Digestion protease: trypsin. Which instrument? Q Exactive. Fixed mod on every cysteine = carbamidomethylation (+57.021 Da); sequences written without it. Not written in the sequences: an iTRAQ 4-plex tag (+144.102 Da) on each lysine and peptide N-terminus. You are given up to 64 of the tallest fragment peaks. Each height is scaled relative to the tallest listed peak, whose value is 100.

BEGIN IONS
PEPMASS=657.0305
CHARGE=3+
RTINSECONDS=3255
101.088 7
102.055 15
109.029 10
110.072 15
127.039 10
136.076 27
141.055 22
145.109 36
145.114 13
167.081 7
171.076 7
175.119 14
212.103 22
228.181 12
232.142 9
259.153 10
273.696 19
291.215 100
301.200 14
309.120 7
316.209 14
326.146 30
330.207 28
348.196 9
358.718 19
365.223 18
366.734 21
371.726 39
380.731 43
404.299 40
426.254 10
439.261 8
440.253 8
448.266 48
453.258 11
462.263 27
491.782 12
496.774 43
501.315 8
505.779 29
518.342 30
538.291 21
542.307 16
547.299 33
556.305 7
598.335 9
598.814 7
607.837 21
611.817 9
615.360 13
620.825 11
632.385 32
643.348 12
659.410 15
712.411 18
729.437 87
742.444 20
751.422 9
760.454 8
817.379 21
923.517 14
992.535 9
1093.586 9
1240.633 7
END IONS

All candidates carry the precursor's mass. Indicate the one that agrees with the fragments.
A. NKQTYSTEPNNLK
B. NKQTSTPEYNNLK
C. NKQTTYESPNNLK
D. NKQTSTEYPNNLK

Option A, NKQTYSTEPNNLK. Matched b and y fragment ions: 17 for A, 9 for B, 13 for C and 13 for D.

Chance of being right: 0.99
Fragment matches: y1+ at 291.215; y2+ at 404.299; y3+ at 518.342; y4+ at 632.385; y5+ at 729.437; y5++ at 365.223; b1+ at 259.153; b3+ at 659.410; b3++ at 330.207; b4+ at 760.454; b4++ at 380.731; b5+ at 923.517; b5++ at 462.263; b6++ at 505.779; b7++ at 556.305; b8+ at 1240.633; b8++ at 620.825; y3-NH3+ at 501.315; y4-NH3+ at 615.360; y5-NH3+ at 712.411; b4-H2O+ at 742.444; b4-H2O++ at 371.726; b5-H2O++ at 453.258; b6-H2O+ at 992.535; b6-H2O++ at 496.774; b7-H2O+ at 1093.586; b7-H2O++ at 547.299; b8-H2O++ at 611.817; int. PN at 212.103; int. PNN at 326.146; E immonium at 102.055; Y immonium at 136.076; cleaved tag at 145.109